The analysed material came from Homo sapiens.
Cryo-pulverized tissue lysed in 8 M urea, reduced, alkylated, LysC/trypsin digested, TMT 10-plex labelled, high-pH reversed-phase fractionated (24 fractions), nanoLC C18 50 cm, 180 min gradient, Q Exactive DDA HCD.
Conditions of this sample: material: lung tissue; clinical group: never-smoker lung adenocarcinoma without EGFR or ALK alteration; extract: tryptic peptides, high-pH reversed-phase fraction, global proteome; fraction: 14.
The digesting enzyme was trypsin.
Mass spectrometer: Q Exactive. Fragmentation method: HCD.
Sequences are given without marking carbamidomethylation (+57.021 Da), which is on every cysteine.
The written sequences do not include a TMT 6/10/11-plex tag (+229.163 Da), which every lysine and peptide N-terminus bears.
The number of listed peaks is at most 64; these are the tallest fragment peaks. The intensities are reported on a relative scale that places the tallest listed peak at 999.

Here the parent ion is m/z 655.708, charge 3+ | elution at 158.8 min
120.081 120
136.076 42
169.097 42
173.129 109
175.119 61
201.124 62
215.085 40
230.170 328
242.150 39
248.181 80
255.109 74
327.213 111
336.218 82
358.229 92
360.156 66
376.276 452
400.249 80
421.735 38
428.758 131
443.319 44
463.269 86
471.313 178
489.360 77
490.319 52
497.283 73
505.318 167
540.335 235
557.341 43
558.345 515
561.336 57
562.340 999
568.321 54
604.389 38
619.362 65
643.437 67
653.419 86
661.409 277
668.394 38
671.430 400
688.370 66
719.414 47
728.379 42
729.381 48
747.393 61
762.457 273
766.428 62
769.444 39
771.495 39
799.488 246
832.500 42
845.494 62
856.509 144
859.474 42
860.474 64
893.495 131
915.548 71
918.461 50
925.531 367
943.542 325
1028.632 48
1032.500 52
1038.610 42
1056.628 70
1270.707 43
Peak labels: 376.276 is y_1, 505.318 is y_2, 562.340 is y_3, 661.409 is y_4, 762.457 is y_5, 358.229 is b_2, 471.313 is b_3, 558.345 is b_4, 671.430 is b_5, 799.488 is b_6, 856.509 is b_7, 943.542 is b_8, 1056.628 is b_9, 845.494 is y_6-CH4SO, 540.335 is b_4-H2O, 653.419 is b_5-H2O, 925.531 is b_8-H2O, 1038.610 is b_9-H2O, 443.319 is a_3, 643.437 is a_5, 771.495 is a_6, 915.548 is a_8, 1028.632 is a_9, 173.129 is int LS-CO, 201.124 is int LS, 242.150 is int LQ, 230.170 is cleaved tag
Likeliest peptide: GALSLQGSIM[+15.9949]TVGEK
Posterior probability: 99%
Other contenders: none found
Mods: oxidation on M10
Chemical formula: C79[13C]8H151N19[15N]2O27S
Cleavages seen: 13 of 14
Precursor neutral mass: 1964.102 Da
Stretches of unproven order: G1-A2